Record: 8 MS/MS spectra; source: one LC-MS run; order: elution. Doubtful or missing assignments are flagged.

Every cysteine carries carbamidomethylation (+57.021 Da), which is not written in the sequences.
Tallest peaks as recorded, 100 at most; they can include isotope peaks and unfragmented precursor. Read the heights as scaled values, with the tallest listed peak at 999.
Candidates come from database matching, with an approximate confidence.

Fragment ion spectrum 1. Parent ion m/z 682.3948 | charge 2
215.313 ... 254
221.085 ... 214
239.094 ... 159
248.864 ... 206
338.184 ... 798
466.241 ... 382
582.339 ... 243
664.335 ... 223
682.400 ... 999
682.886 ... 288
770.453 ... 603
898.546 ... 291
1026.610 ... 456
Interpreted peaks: y7 770.453; y8 +K 898.546; y9 +Q 1026.610; y10++ +H 582.339; b2 +K[+72.0211]H 338.184; b3 +Q 466.241; precursor++ 682.400
Sequence: K[+72.0211]HQKPVLTGQR (toss-up)

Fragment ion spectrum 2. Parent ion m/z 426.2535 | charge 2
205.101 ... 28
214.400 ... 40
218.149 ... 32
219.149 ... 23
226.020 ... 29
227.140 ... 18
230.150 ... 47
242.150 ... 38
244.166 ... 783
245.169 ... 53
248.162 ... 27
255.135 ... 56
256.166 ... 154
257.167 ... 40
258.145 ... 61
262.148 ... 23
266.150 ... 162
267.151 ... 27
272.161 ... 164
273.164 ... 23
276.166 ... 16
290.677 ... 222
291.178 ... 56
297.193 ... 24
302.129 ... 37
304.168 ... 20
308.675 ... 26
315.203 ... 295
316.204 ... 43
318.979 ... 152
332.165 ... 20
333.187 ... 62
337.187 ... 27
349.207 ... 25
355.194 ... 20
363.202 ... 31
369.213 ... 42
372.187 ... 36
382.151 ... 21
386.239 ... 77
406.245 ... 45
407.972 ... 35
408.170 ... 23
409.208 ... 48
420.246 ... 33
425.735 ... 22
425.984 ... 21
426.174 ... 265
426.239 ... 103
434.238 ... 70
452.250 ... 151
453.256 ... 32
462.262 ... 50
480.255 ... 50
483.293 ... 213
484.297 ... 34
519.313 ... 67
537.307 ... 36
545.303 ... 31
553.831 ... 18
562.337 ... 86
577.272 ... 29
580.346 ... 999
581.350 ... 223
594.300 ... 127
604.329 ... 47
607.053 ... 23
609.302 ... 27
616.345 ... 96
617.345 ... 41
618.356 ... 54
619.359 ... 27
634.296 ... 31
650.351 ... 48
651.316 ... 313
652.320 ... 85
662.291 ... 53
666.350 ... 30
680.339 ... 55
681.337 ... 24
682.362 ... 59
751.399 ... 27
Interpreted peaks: y2 +AK 218.149; y3 +P 315.203; y4 +A 386.239; y5 +P 483.293; y5++ 242.150; y6 +P 580.346; y6++ 290.677; b2 +K[+72.0211]A 272.161; b3 +P 369.213; b5 +PA 537.307; y3-H2O 297.193; b2-NH3 255.135; b6-H2O 616.345; b6-H2O++ 308.675; a2 244.166; internal APP 266.150; internal APPA 337.187; internal PPAP 363.202; internal PPAPA 434.238; a2 iso1 245.169; internal APP iso1 267.151; b2 iso1 273.164; y6++ iso1 291.178; y3 iso1 316.204; y5 iso1 484.297; y6 iso1 581.350; b6-H2O iso1 617.345
Sequence: K[+72.0211]APPAPAK (very likely)
Formula: C39H66N10O11
Share of listed intensity explained: 56%
Bond coverage: 5 of 7
Order not fixed by the main ion series: K1-A2, A7-K8

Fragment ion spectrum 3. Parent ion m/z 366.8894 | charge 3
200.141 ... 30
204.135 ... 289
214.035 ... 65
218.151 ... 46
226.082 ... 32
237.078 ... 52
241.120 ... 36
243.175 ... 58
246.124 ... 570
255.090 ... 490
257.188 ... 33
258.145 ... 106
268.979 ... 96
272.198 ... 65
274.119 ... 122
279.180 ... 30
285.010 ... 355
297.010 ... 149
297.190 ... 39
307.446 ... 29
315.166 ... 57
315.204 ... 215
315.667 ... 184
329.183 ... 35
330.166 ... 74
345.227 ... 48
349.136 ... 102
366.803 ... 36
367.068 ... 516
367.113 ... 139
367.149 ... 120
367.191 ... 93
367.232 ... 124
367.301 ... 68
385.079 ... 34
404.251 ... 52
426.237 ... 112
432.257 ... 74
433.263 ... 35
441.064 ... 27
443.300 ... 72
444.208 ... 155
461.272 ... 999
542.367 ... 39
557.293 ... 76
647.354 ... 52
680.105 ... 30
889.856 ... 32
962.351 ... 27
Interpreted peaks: y2 +AK 218.151; y3 +P 315.204; y4 +K 443.300; y5 +V 542.367; b2 +K[+72.0211]E 330.166; b3 +N 444.208; b4 +I 557.293; y2-H2O 200.141; y3-H2O 297.190; b7-H2O++ 432.257
Sequence: K[+72.0211]ENIVKPAK (toss-up)

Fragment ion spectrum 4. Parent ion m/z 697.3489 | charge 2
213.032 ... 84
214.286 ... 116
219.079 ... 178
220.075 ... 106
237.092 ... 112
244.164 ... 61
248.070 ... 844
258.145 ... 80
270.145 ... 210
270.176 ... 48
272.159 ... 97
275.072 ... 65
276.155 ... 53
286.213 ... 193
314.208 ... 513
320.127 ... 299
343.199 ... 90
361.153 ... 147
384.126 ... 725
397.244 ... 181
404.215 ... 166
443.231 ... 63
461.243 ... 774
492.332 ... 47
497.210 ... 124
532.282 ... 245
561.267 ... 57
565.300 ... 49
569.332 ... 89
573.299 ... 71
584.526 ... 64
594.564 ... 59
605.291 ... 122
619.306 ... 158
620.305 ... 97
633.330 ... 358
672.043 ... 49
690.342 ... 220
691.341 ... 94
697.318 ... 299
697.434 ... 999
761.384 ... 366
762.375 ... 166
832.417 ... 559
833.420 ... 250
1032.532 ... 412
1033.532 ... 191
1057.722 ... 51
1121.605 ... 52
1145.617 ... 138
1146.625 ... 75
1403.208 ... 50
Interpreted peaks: y2 +EK 276.155; y4 +GA 404.215; y6 +SQ 619.306; y7 +A 690.342; y8 +A 761.384; y9 +A 832.417; y10 +K[+72.0211] 1032.532; y11 +I 1145.617; b2 +SC 248.070; b3 +I 361.153; b4 +K[+72.0211] 561.267; y2-H2O 258.145; a2 220.075; internal K[+72.0211]A-CO 244.164; internal K[+72.0211]A 272.159; internal IK[+72.0211]-CO 286.213; internal IK[+72.0211] 314.208; internal K[+72.0211]AA 343.199; y6 iso1 620.305; y7 iso1 691.341; y9 iso1 833.420; y10 iso1 1033.532; y11 iso1 1146.625
Sequence: SCIK[+72.0211]AAASQGAEK with an M+1 precursor (very likely)
Formula: C56H97N17O22S
Share of listed intensity explained: 46%
Bond coverage: 8 of 12
Order not fixed by the main ion series: S1-C2, S8-Q9, G10-A11, E12-K13

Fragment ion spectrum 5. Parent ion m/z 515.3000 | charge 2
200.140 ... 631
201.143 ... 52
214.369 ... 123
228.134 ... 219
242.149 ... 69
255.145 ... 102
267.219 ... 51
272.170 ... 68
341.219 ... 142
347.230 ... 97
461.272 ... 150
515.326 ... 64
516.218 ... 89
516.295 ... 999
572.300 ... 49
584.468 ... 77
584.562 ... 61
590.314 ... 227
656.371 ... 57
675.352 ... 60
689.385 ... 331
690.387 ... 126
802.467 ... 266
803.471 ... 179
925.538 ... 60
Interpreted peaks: y2 +K[+72.0211]K 347.230; y3 +N 461.272; y4 +E 590.314; y5 +V 689.385; y6 +L 802.467; b2 +NL 228.134; b3 +L 341.219; y4-H2O 572.300; a2 200.140; a2 iso1 201.143; y5 iso1 690.387; y6 iso1 803.471
Sequence: NLLVENK[+72.0211]K (very likely); NLLVENKK[+72.0211] (long shot)
Positional isomers that this scan does not fully resolve.
Formula: C45H80N12O15
Share of listed intensity explained: 57%
Bond coverage: 5 of 7
Order not fixed by the main ion series: N1-L2, K7-K8

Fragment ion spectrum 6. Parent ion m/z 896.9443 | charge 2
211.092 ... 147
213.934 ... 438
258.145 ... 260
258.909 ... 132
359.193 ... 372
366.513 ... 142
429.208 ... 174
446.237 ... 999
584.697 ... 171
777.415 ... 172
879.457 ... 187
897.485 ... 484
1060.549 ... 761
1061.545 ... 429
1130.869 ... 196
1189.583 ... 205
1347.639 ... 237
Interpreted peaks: y4 446.237; y10 1060.549; y11 +E 1189.583; b2 +GK[+72.0211] 258.145; b3 +T 359.193; b13 1347.639; y4-NH3 429.208; y10 iso1 1061.545
Sequence: GK[+72.0211]TSGTEPADFALPSSR (toss-up)

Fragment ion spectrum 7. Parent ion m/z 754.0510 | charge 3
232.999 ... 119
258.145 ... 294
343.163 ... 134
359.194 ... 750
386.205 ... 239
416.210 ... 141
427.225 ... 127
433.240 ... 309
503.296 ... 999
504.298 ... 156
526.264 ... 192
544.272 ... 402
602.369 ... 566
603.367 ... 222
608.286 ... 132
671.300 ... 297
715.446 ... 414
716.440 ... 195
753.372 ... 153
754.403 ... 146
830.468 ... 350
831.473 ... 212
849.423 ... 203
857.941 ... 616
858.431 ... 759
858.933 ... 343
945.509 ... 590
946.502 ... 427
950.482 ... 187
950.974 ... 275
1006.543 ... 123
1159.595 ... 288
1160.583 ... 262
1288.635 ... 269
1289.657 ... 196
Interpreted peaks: y4 503.296; y5 +V 602.369; y6 +L 715.446; y7 +D 830.468; y8 +D 945.509; y10 +DV 1159.595; y11 +E 1288.635; y15++ 857.941; y17++ +GQ 950.482; b3 +TGK[+72.0211] 359.194; b4 +G 416.210; b5 +Q 544.272; y15-NH3++ 849.423; b5-H2O 526.264; internal GK[+72.0211] 258.145; internal K[+72.0211]GQ 386.205; internal PSNKED 671.300; y4 iso1 504.298; y5 iso1 603.367; y7 iso1 831.473
Sequence: TGK[+72.0211]GQPSNKEDVDDLVSQLR with an M+2 precursor (very likely)
Formula: C93H156N28O37
Share of listed intensity explained: 67%
Bond coverage: 10 of 19
Order not fixed by the main ion series: T1-K3, P6-K9, D11-V12, S17-R20

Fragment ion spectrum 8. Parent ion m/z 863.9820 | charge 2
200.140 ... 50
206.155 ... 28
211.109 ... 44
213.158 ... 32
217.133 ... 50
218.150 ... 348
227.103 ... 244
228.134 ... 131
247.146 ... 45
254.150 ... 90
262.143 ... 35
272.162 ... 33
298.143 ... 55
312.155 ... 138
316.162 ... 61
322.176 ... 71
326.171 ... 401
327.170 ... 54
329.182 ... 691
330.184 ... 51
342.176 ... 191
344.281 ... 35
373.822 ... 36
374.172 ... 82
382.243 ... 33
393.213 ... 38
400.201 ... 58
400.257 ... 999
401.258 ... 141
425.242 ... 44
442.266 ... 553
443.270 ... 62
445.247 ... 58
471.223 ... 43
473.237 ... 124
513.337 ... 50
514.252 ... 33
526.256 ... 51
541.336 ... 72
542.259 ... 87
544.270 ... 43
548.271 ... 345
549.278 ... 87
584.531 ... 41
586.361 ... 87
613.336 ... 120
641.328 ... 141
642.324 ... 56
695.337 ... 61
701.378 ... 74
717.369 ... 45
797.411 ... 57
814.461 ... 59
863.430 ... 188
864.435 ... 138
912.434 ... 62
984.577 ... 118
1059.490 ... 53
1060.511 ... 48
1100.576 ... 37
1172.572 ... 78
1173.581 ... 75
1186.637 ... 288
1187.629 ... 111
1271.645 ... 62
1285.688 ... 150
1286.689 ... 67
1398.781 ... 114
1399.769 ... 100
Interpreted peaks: y4 400.257; y6 +SV 586.361; y7 +D 701.378; y8 +L 814.461; y10 +GL 984.577; y12 +SD 1186.637; y13 +V 1285.688; y14 +L 1398.781; b2 +K[+72.0211]Q 329.182; b3 +L 442.266; b4 +V 541.336; y4-H2O 382.243; b2-NH3 312.155; b3-NH3 425.242; a4 513.337; internal LV 213.158; internal VPG 254.150; b2 iso1 330.184; y4 iso1 401.258; b3 iso1 443.270; y13 iso1 1286.689
Sequence: K[+72.0211]QLVSDGLLDSVPGVK (very likely)
Formula: C76H131N19O26
Share of listed intensity explained: 47%
Bond coverage: 8 of 15
Order not fixed by the main ion series: K1-Q2, S5-D6, G7-L8, S11-V12, P13-K16

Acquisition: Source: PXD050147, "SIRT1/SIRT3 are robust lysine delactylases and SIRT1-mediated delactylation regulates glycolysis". The specimen is from Homo sapiens. Conditions of this sample: strain: HepG2; material: cells; health: hepatoblastoma; genotype: SIRT1 knockout; extract: lysine lactylation peptide enrichment (pan anti-Kla). The proteins underwent trypsin digestion. Run on Q Exactive HF, fragmented with HCD.